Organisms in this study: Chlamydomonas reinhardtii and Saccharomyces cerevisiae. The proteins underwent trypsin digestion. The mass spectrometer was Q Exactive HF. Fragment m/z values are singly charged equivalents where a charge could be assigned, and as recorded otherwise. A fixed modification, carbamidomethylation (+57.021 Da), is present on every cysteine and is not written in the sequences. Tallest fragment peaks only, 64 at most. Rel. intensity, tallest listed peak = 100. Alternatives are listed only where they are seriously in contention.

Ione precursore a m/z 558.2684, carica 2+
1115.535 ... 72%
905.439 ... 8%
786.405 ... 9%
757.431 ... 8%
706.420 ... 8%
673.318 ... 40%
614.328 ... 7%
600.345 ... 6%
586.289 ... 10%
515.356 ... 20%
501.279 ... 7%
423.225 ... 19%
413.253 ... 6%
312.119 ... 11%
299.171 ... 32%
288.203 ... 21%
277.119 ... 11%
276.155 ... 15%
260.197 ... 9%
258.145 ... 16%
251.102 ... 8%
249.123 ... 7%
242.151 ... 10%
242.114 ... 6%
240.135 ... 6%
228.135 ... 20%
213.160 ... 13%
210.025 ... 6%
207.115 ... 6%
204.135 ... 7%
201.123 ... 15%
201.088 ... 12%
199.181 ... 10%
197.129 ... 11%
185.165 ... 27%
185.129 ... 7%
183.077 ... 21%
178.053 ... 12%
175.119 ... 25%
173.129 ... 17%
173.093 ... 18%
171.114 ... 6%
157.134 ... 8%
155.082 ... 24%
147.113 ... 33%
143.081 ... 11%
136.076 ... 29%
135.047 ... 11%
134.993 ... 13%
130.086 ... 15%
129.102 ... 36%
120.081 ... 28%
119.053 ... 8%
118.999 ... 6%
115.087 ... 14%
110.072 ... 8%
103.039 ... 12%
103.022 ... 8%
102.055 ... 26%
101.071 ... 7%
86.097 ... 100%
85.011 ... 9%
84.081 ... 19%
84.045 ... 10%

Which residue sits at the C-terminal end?
Residue: lysine (K).

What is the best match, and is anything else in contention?
EAELSYFEK
Match confidence: confident

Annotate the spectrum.
84.045	immonium E-H2O
84.081	immonium K-NH3
86.097	immonium L/I
102.055	a1
120.081	immonium F
129.102	y1-H2O
130.086	y1-NH3
136.076	immonium Y
147.113	y1
173.093	a2
183.077	b2-H2O
201.088	b2
258.145	y2-H2O
276.155	y2
312.119	b3-H2O
423.225	y3
586.289	y4
673.318	y5
786.405	y6
1115.535	prec